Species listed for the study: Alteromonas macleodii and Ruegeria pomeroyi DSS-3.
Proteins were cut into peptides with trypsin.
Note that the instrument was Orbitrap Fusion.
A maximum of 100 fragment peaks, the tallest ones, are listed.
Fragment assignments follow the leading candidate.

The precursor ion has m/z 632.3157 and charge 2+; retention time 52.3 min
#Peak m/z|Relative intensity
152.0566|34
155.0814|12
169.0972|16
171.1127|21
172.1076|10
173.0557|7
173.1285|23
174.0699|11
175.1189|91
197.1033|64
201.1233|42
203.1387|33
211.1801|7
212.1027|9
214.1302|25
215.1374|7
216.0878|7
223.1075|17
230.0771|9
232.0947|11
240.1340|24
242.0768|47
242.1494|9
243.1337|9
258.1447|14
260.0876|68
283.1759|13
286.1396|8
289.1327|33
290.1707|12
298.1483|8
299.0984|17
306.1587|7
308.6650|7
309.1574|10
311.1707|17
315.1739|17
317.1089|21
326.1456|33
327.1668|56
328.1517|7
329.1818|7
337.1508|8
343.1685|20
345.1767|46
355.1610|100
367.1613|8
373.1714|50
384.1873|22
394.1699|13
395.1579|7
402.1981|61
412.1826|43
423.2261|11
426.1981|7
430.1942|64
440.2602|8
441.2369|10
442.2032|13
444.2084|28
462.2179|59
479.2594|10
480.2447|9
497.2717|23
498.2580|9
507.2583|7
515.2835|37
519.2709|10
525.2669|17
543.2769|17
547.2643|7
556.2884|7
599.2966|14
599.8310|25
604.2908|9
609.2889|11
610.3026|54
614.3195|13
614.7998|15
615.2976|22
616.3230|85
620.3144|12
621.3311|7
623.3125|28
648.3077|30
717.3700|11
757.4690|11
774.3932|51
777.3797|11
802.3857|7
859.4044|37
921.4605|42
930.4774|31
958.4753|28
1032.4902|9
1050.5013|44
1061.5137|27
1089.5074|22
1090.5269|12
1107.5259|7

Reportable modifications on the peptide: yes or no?
None.

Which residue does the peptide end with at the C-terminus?
Arginine (R).

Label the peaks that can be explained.
175.1189,y1
197.1033,b2-NH3
212.1027,internal PGG
214.1302,b2
289.1327,y2-NH3
306.1587,y2
308.6650,y6++
311.1707,internal PGGV
315.1739,a3
326.1456,b3-NH3
343.1685,b3
519.2709,y5
547.2643,b5
599.2966,y6-NH3
616.3230,y6
620.3144,a6
623.3125,precursor-H2O++
648.3077,b6
717.3700,y7
774.3932,y8
802.3857,b8
859.4044,b9
921.4605,y9
930.4774,a10
958.4753,b10
1032.4902,y10-H2O
1050.5013,y10
1061.5137,a11
1089.5074,b11

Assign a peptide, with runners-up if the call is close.
GREFGTPGGVMR
Probability correct: 99%

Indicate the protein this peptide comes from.
Oligopeptide ABC transporter, periplasmic oligopeptide-binding protein (SPO0560, Q5LVY4, Ruegeria pomeroyi), residues 66 to 77.

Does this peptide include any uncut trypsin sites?
Yes, 1; the enzyme did not cut after R2.